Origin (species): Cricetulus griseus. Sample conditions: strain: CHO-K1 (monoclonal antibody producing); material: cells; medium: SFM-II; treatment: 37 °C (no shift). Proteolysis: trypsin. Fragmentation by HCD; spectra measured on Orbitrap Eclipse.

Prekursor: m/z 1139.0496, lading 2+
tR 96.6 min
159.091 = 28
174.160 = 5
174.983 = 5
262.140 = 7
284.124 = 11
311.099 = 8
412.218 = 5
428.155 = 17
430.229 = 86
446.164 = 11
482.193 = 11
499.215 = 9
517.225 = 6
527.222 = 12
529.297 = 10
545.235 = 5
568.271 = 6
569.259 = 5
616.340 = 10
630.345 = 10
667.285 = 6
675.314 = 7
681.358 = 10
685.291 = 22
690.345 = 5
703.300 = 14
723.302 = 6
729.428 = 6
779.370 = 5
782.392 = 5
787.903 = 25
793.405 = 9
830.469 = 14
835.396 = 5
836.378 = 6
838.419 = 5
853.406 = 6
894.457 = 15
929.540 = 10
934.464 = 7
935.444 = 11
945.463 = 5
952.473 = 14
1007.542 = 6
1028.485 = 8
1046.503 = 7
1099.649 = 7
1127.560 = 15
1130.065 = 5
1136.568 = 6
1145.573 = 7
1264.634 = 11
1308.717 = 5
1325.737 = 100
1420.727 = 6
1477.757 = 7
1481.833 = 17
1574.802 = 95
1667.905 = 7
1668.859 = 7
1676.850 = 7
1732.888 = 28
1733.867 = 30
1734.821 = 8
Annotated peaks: 159.09: immonium W; 262.14: y2; 284.12: int(PAD); 412.22: y4-H2O; 428.16: b4-H2O; 430.23: y4; 446.16: b4; 527.22: b5-H2O; 529.30: y5; 545.24: b5; 568.27: int(PGGVQE); 630.35: y6; 685.29: b7-H2O; 703.30: b7; 787.90: y15^2; 793.41: y7; 838.42: y16^2; 894.46: y8; 1007.54: y9; 1130.07: parent-H2O^2; 1136.57: y10; 1264.63: y11; 1420.73: y13; 1477.76: y14; 1574.80: y15; 1732.89: y17
Interpretation: GDWSVGTPGGVQEITYTVPADK, 0.99
Theoretical neutral mass: 2276.0961 Da | Share of listed intensity explained: 53% | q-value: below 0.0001 | Measured neutral mass: 2276.085 Da
Further peaks fit a co-eluting peptide: VLNGPEGEGVPEAVVTLNNQIK (2+, m/z 1139.11): 616.34: y5; 729.43: y6; 830.47: y7; 853.41: b9; 929.54: y8; 952.47: b10; 1099.65: y10; 1325.74: y12; 1481.83: y14